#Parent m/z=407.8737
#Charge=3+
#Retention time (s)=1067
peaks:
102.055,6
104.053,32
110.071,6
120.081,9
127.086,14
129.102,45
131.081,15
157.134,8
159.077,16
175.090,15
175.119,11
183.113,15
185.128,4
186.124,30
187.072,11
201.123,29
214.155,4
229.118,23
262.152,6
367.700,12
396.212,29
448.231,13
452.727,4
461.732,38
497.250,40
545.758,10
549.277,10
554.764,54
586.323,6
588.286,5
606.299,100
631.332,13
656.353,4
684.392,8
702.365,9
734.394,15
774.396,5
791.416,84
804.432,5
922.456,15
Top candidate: LDAMGKGTWSR
Probability correct: 99%
Molecular formula: C52H84N16O16S
Cleavages seen: 10 of 10
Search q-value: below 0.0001
Taxon: Akkermansia muciniphila
Residues the ladder does not order: none
Peak labels: 104.053 M immonium | 131.081 GT-CO internal | 159.077 GT internal | 175.119 y1 | 186.124 GK internal | 187.072 DA internal | 201.123 a2 | 229.118 b2 | 262.152 y2 | 367.700 y6 2+ | 396.212 y7 2+ | 448.231 y3 | 452.727 y8-H2O 2+ | 461.732 y8 2+ | 497.250 y9 2+ | 545.758 y10-H2O 2+ | 549.277 y4 | 554.764 y10 2+ | 588.286 y5-H2O | 606.299 y5 | 734.394 y6 | 791.416 y7 | 922.456 y8

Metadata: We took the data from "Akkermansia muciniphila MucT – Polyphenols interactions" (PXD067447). The origin of the sample is Akkermansia muciniphila ATCC BAA-835. Sample conditions: strain: MucT (ATCC BAA-835); material: cells; medium: basal medium; treatment: vehicle control; time: 12 h. Enzyme used for proteolysis: trypsin. For these measurements the instrument was Orbitrap Exploris 480 and fragmentation was done by HCD.